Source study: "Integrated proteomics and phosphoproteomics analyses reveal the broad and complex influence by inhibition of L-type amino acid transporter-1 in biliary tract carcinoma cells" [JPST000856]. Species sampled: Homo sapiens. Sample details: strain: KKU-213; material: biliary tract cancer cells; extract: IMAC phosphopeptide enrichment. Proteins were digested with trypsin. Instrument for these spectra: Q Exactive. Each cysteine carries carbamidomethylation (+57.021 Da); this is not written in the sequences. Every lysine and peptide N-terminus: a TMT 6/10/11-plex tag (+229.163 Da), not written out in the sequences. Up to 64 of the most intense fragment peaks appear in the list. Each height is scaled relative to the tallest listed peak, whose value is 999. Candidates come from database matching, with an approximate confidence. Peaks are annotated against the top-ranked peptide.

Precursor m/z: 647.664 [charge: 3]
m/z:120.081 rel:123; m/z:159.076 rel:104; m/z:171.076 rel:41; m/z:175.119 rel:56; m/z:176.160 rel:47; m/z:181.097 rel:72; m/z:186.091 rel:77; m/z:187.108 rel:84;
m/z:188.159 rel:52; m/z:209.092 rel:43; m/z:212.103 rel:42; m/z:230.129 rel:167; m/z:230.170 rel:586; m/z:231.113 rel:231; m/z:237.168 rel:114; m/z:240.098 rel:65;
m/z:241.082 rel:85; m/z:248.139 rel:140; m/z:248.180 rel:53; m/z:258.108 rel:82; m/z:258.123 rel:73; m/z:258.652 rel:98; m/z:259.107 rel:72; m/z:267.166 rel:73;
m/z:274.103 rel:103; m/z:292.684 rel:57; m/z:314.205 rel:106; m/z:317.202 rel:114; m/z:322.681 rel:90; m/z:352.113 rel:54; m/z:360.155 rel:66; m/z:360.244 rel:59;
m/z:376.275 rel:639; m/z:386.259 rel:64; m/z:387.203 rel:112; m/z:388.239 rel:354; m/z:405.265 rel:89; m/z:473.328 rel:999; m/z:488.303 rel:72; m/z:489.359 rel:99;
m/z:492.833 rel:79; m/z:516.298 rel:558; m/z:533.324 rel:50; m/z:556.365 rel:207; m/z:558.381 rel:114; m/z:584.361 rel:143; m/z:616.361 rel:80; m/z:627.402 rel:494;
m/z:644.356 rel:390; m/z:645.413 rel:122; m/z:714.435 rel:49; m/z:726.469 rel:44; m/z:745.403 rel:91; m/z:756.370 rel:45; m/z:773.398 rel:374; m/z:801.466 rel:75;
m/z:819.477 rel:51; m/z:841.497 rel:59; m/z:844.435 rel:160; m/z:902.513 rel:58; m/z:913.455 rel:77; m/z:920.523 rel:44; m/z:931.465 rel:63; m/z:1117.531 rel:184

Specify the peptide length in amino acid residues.
Residue count: 14.

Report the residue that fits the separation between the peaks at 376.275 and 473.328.
Gap: 97.053 | Match: proline (P) | Residue mass: 97.053

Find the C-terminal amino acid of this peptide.
Lysine, written K.

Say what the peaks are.
376.275 [y1], 473.328 [y2], 237.168 [y2++], 317.202 [b1], 388.239 [b2], 516.298 [b3], 644.356 [b4], 773.398 [b5], 844.435 [b6], 931.465 [b7], 1117.531 [b9], 556.365 [y3-H3PO4], 627.402 [y4-H3PO4], 314.205 [y4-H3PO4++], 726.469 [y5-H3PO4], 841.497 [y6-H3PO4], 756.370 [b5-NH3], 913.455 [b7-H2O], 360.244 [a2], 488.303 [a3], 616.361 [a4], 745.403 [a5], 159.076 [internal AS], 240.098 [internal QE-H2O], 258.108 [internal QE], 274.103 [internal SAD], 230.170 [whole tag]

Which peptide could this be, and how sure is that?
SAQQEASADVAT(+79.97)PK, 99%

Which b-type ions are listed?
b1, b2, b3, b4, b5, b6, b7 and b9.